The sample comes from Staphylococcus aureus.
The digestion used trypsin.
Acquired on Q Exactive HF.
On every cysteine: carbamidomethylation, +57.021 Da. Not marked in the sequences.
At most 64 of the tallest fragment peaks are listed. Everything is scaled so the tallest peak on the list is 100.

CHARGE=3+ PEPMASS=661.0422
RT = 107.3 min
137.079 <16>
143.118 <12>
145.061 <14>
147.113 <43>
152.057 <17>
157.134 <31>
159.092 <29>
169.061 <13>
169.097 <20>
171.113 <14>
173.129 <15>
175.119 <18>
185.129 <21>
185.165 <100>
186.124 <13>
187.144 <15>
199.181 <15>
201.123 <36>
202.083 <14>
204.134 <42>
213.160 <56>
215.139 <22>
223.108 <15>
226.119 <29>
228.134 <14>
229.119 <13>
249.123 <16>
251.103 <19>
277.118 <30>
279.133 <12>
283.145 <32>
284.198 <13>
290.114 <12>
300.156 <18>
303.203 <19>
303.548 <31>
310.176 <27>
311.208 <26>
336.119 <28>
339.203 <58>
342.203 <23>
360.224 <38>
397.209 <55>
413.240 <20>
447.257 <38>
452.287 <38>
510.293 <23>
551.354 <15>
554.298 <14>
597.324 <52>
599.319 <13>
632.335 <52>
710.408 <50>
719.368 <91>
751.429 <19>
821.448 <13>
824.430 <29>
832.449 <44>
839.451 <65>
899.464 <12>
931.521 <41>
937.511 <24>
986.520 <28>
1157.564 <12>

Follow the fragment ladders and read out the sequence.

The neutral mass is 1980.105 Da for the 3+ precursor at m/z 661.0422.

From a start of water plus a proton (19.018), the y ions read from the C-terminal end:
y1 147.113: +128.095 = K
y2 204.134: +57.021 = G
y3 303.203: +99.069 = V
y4 360.224: +57.021 = G
y5 447.257: +87.033 = S
y7 632.335: +185.078 = a gap (could be A + N, or G + Q, in either order)
y8 719.368: +87.033 = S
y9 832.449: +113.081 = L/I
y10 931.521: +99.072 = V
From the last y ion to the whole peptide (MH+): 1049.59 = a gap that this step does not resolve

b ions, from the N-terminus, starting at a proton (1.007):
b2 213.160: +212.153 = a gap (could be L/I + V, in either order)
b3 342.203: +129.043 = E
b4 413.240: +71.037 = A
b5 599.319: +186.079 = W
b ion 824.430: +225.111 = a gap (could be P + Q, in either order)
b ion 937.511: +113.081 = L/I

Given the precursor mass, the b ion at 937.511 and the y ion at 931.521 break bonds that are 113.09 apart: L/I

So far the sequence reads [gap 212.153]EAW[gap 225.111]LLVLS[gap 185.078]SGVGK, with masses in place of the unread parts. Mass does not tell L from I, so L stands for either.

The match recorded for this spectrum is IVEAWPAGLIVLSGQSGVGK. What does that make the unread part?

IV weighs 212.152, for the gap of 212.153.
PAG weighs 225.111, for the gap of 225.111.
GQ weighs 185.080, for the gap of 185.078.
Peptide mass: 1980.104 Da (calculated).

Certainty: 99%
Matched peaks:
- 147.113: y1 +K
- 204.134: y2 +G
- 303.203: y3 +V
- 360.224: y4 +G
- 447.257: y5 +S
- 632.335: y7 +GQ
- 719.368: y8 +S
- 832.449: y9 +L
- 931.521: y10 +V
- 213.160: b2 +IV
- 342.203: b3 +E
- 413.240: b4 +A
- 599.319: b5 +W
- 824.430: b8 +PAG
- 937.511: b9 +L
- 186.124: y2-H2O
- 185.165: a2
- 226.119: internal-PAG
- 284.198: internal-GLI
- 300.156: internal-VEA
- 339.203: internal-PAGL
- 452.287: internal-PAGLI
- 551.354: internal-PAGLIV
- 159.092: imm. W